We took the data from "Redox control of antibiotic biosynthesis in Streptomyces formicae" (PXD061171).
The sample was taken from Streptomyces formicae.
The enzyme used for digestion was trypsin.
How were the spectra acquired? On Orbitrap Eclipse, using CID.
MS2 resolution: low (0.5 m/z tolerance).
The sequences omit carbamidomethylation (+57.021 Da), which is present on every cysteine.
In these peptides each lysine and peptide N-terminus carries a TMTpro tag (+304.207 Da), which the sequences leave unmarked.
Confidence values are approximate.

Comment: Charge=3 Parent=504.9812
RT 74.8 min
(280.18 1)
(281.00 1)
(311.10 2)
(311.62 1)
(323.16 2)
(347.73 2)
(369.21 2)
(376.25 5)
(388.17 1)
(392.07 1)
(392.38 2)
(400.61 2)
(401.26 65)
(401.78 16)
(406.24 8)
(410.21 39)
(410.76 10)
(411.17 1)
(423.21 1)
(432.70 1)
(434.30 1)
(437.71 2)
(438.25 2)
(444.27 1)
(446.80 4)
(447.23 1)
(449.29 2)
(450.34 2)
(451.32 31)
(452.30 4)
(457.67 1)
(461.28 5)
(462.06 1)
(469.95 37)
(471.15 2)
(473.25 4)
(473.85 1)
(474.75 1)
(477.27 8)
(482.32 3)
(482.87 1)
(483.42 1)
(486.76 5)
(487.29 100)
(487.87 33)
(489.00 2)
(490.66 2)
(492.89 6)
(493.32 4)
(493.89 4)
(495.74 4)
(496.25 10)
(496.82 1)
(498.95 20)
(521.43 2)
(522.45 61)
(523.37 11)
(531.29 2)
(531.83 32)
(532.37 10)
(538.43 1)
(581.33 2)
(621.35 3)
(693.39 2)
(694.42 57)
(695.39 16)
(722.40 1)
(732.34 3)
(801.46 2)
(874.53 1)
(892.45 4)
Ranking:
- EFIPTVAK | 0.99
Modified residues: only the fixed ones
Elemental formula: C59[13C]14H119N11[15N]4O18
Calculated mass: 1511.9209 Da
Intensity explained: 59%
Observed mass: 1511.922 Da
Explained peaks: a1 = 406.24, y5++ = 410.21, b5++ = 446.80, y1 = 451.32, y1 isotope = 452.30, b6-H2O++ = 487.29, b6++ = 496.25, precursor-H2O+++ = 498.95, y2 = 522.45, y2 isotope = 523.37, b7++ = 531.83, b2 = 581.33, y3 = 621.35, b3 = 694.42, b3 isotope = 695.39, b5 = 892.45